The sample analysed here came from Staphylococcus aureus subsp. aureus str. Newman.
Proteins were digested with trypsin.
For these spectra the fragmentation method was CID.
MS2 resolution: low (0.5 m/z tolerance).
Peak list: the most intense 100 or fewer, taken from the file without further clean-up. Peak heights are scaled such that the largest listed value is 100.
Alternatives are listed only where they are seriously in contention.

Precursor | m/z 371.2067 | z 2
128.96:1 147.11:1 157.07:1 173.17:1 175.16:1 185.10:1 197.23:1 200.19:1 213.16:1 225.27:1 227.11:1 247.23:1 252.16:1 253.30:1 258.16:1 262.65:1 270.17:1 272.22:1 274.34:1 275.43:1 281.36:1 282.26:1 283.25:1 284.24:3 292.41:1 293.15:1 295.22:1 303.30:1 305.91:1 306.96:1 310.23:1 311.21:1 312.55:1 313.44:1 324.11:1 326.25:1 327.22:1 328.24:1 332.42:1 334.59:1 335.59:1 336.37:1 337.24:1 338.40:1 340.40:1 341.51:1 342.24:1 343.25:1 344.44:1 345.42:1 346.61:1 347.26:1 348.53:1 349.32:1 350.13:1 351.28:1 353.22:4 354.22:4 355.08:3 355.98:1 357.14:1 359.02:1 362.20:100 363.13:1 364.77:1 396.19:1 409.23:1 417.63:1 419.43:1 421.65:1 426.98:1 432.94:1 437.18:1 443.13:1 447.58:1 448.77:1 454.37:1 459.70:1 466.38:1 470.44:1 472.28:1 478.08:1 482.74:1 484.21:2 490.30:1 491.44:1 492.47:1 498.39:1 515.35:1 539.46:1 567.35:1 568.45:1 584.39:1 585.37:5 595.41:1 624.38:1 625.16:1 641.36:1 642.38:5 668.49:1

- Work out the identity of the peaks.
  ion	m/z
y5-H2O²⁺	284.24
y3	353.22
precursor-H2O²⁺	362.20
y5	585.37
y6	642.38

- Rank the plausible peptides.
  VGTMTPK(+8)
ID confidence: 0.99